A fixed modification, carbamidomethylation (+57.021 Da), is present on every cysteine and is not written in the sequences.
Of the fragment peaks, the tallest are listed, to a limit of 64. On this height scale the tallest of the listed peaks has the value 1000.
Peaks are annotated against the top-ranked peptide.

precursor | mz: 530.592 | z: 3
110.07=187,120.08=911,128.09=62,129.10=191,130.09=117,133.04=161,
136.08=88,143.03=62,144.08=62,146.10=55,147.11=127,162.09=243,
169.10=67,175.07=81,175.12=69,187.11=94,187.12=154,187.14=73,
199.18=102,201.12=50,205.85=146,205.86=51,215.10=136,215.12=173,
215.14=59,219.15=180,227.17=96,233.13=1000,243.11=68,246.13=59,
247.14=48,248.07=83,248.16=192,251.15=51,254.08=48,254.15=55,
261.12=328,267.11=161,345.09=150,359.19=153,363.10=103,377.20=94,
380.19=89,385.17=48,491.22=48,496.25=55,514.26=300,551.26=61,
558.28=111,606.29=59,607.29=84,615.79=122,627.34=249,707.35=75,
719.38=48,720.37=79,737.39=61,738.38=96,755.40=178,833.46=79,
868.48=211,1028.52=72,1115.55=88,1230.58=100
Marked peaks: 147.11 = y1 +K, 248.16 = y2 +T, 377.20 = y3 +E, 514.26 = y4 +H, 627.34 = y5 +L, 755.40 = y6 +Q, 868.48 = y7 +L, 1028.52 = y8 +C, 1115.55 = y9 +S, 558.28 = y9++, 1230.58 = y10 +D, 615.79 = y10++, 261.12 = b2 +(ac)-AF, 607.29 = b10++, 129.10 = y1-H2O, 130.09 = y1-NH3, 359.19 = y3-H2O, 496.25 = y4-H2O, 737.39 = y6-H2O, 738.38 = y6-NH3, 243.11 = b2-H2O, 233.13 = a2, 187.11 = internal VD-CO, 215.10 = internal VD, 219.15 = internal FV-CO, 247.14 = internal FV, 248.07 = internal SC, 251.15 = internal LH, 267.11 = internal HE, 345.09 = internal DSC-H2O, 363.10 = internal DSC, 380.19 = internal LHE, 110.07 = imm. H, 120.08 = imm. F, 133.04 = imm. C(cam)
Suggested sequence: (ac)-AFVDSCLQLHETK
Chance of being right: 80%
Alternatives: something unlisted [20%]
Observed mass: 1588.754 Da

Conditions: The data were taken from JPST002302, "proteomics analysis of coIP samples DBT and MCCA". Species: Mus musculus. Experimental condition: treatment: anti-MCCA antibody pull-down. Peptides were generated by digestion with trypsin. The instrument was Q Exactive, and the fragmentation method was HCD.